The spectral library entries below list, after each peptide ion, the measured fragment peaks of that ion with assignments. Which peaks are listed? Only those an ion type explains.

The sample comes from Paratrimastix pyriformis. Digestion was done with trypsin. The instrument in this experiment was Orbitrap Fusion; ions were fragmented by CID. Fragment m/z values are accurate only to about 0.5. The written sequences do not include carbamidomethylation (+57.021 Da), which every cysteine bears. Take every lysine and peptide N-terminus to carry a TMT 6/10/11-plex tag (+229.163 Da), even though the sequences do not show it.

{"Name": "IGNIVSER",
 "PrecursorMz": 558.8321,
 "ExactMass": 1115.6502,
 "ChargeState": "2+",
 "mz": [175.2, 287.2, 304.3, 315.3, 343.3, 374.2, 391.2, 400.4, 473.2, 490.2, 514.3, 550.0, 599.4, 603.3, 627.5, 700.3, 717.4, 726.5, 727.5, 774.5, 813.5, 924.6, 942.6],
 "y": [34, 5, 3, 20, 24, 20, 8, 7, 7, 11, 30, 94, 13, 9, 68, 8, 9, 100, 5, 91, 35, 21, 86],
 "label": ["y(1)", "y(2)-NH3", "y(2)", "a(1)", "b(1)", "y(3)-NH3", "y(3)", "b(2)", "y(4)-NH3", "y(4)", "b(3)", "precursor-H2O++", "a(4)", "y(5)", "b(4)", "y(6)-NH3", "y(6)", "b(5)", "b(5) M+1", "y(7)", "b(6)", "b(7)-H2O", "b(7)"]}
How sure: 99%

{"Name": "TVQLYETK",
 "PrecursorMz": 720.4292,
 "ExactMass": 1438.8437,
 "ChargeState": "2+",
 "mz": [303.3, 331.3, 358.3, 376.3, 377.3, 402.3, 412.3, 430.3, 477.4, 558.3, 559.3, 588.4, 606.4, 671.4, 672.5, 711.6, 769.4, 806.5, 834.6, 882.6, 935.5, 963.7, 992.6, 993.6, 1010.8, 1064.6, 1065.4, 1109.7, 1110.7],
 "y": [9, 33, 4, 26, 4, 11, 6, 36, 63, 58, 3, 6, 39, 52, 7, 100, 74, 5, 39, 46, 8, 53, 9, 15, 56, 18, 3, 39, 5],
 "label": ["a(1)", "b(1)", "y(1)-H2O", "y(1)", "y(1) M+1", "a(2)", "b(2)-H2O", "b(2)", "y(2)", "b(3)", "b(3) M+1", "y(3)-H2O", "y(3)", "b(4)", "b(4) M+1", "precursor-H2O++", "y(4)", "a(5)", "b(5)", "y(5)", "a(6)", "b(6)", "y(6)-H2O", "y(6)-NH3", "y(6)", "b(7)", "b(7) M+1", "y(7)", "y(7) M+1"]}
How sure: 99%

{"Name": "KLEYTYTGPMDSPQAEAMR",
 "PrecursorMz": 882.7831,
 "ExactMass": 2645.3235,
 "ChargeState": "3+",
 "mz": [377.3, 415.5, 497.1, 547.5, 577.3, 587.5, 607.9, 617.1, 629.1, 679.6, 708.1, 756.7, 802.4, 803.4, 822.3, 829.6, 889.4, 890.6, 914.3, 923.4, 992.6, 1004.5, 1005.5, 1035.8, 1093.7, 1094.7, 1135.5, 1232.7, 1233.7, 1236.9, 1256.9, 1257.9, 1289.7, 1290.7, 1357.9, 1390.8, 1391.8, 1415.0, 1416.0],
 "y": [11, 33, 21, 68, 9, 6, 7, 32, 81, 100, 100, 15, 52, 18, 28, 11, 51, 35, 9, 37, 8, 28, 16, 7, 13, 10, 13, 44, 36, 7, 19, 12, 48, 42, 13, 23, 20, 17, 16],
 "label": ["y(3)", "b(3)++", "b(4)++", "b(5)++", "y(5)", "b(1)", "y(11)-H2O++", "y(11)++", "b(6)++", "b(7)++", "b(8)++", "b(9)++", "y(7)", "y(7) M+1", "b(10)++", "b(3)", "y(8)", "y(8) M+1", "b(12)-H2O++", "b(12)++", "b(4)", "y(9)", "y(9) M+1", "b(14)++", "b(5)", "b(5) M+1", "y(10)", "y(11)", "y(11) M+1", "b(18)++", "b(6)", "b(6) M+1", "y(12)", "y(12) M+1", "b(7)", "y(13)", "y(13) M+1", "b(8)", "b(8) M+1"]}
How sure: 99%

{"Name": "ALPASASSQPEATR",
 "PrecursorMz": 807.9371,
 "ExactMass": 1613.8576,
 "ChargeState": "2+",
 "mz": [273.3, 301.4, 347.3, 386.3, 414.4, 415.4, 556.3, 573.5, 574.3, 582.3, 669.4, 875.4, 946.4, 1025.6, 1042.5, 1104.7, 1183.6, 1184.6, 1185.7, 1201.7, 1314.7],
 "y": [21, 61, 9, 17, 79, 31, 8, 19, 5, 10, 9, 7, 6, 6, 10, 7, 4, 7, 6, 100, 11],
 "label": ["a(1)", "b(1)", "y(3)", "a(2)", "b(2)", "b(2) M+1", "y(5)-NH3", "y(5)", "y(5) M+1", "b(4)", "b(5)", "y(8)", "y(9)", "b(9)-NH3", "b(9)", "y(11)", "y(12)-H2O", "y(12)-NH3", "y(12)-NH3 M+1", "y(12)", "y(13)"]}
How sure: 99%

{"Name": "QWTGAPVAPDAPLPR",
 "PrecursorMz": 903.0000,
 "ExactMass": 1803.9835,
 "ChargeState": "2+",
 "mz": [272.2, 330.2, 358.3, 359.3, 482.3, 516.3, 535.3, 536.3, 544.3, 545.4, 553.4, 554.3, 645.4, 646.3, 684.3, 702.2, 745.4, 765.4, 766.4, 773.4, 836.3, 894.1, 969.5, 970.5, 1032.6, 1040.6, 1103.7, 1104.6, 1160.7, 1252.7, 1261.8, 1323.8, 1447.9],
 "y": [2, 3, 12, 3, 4, 4, 2, 4, 8, 3, 100, 41, 9, 4, 2, 8, 6, 8, 5, 30, 6, 5, 8, 6, 18, 14, 3, 2, 8, 39, 7, 3, 7],
 "label": ["y(2)", "a(1)", "b(1)", "b(1) M+1", "y(4)", "a(2)", "y(5)-H2O", "y(5)-NH3", "b(2)", "b(2) M+1", "y(5)", "y(5) M+1", "b(3)", "b(3) M+1", "b(4)-H2O", "b(4)", "a(5)", "y(7)", "y(7) M+1", "b(5)", "y(8)", "precursor-H2O++", "b(7)", "b(7) M+1", "y(10)", "b(8)", "y(11)", "y(11) M+1", "y(12)", "b(10)", "y(13)", "b(11)", "y(14)"]}
How sure: 99%

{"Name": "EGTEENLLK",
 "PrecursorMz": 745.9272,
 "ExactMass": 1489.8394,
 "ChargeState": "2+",
 "mz": [331.3, 359.2, 376.3, 416.2, 489.4, 490.2, 499.3, 517.3, 602.4, 618.3, 628.4, 646.3, 699.5, 716.5, 717.4, 737.1, 775.3, 827.5, 845.5, 889.5, 956.6, 974.6, 1002.7, 1075.8, 1087.7, 1114.7, 1115.7, 1116.6, 1132.8, 1133.8],
 "y": [9, 19, 47, 6, 30, 3, 4, 9, 17, 7, 3, 31, 7, 28, 3, 100, 29, 5, 26, 26, 4, 24, 37, 6, 5, 2, 43, 12, 44, 8],
 "label": ["a(1)", "b(1)", "y(1)", "b(2)", "y(2)", "y(2) M+1", "b(3)-H2O", "b(3)", "y(3)", "a(4)", "b(4)-H2O", "b(4)", "y(4)-NH3", "y(4)", "y(4) M+1", "precursor-H2O++", "b(5)", "y(5)-H2O", "y(5)", "b(6)", "y(6)-H2O", "y(6)", "b(7)", "y(7)", "a(8)", "y(8)-H2O", "b(8)", "b(8) M+1", "y(8)", "y(8) M+1"]}
How sure: 99%